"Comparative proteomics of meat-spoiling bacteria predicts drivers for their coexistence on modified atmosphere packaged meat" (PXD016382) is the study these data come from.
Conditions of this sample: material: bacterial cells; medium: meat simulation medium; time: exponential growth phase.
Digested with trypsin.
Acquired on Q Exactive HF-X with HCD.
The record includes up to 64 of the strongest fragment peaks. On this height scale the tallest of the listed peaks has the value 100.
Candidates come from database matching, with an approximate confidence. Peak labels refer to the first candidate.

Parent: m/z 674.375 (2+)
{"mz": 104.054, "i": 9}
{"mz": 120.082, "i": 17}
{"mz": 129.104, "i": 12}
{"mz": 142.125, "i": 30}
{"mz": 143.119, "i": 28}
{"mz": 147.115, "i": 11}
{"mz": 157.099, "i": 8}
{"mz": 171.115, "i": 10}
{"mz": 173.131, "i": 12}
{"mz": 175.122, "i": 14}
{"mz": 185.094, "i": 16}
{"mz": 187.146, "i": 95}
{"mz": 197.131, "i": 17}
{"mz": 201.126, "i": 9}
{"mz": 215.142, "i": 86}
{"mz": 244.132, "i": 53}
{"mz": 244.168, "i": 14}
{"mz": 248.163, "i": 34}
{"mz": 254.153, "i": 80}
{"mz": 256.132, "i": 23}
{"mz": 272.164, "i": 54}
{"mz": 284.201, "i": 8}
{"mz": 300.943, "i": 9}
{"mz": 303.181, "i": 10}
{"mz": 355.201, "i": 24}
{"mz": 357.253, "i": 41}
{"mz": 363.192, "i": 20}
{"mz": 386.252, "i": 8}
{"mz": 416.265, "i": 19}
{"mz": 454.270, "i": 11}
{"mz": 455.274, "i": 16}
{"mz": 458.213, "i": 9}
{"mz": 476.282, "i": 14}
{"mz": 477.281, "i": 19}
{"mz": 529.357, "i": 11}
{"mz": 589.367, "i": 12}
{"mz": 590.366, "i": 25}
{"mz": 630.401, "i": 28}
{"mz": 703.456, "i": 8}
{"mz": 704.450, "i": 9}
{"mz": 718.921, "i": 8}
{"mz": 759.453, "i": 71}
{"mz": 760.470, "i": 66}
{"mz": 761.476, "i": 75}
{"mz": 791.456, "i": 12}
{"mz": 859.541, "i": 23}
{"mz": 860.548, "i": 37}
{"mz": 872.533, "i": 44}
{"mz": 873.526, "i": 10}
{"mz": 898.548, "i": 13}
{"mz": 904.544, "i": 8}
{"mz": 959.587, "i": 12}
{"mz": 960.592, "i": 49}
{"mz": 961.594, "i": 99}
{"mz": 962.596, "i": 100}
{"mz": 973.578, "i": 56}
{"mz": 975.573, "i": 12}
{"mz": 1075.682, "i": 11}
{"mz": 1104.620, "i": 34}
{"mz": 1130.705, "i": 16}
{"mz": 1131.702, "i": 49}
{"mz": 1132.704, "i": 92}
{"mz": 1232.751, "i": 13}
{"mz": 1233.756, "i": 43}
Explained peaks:
175.122: y1 +R
303.181: y2 +Q
416.265: y3 +L
529.357: y4 +L
630.401: y5 +T
872.533: y7 +LE
973.578: y8 +T
1104.620: y9 +M
244.132: b3 +SGV
458.213: b5-H2O
104.054: imm(M)
Possible identities:
#1 SGVMTLETLLQR | fairly confident
PTMs: none; Elemental formula: C57H102N16O19S; Calculated mass: 1346.7228 Da; Explained intensity: 15%; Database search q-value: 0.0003; Precursor neutral mass: 1346.735 Da; Stretches of unproven order: S1-V3, L6-E7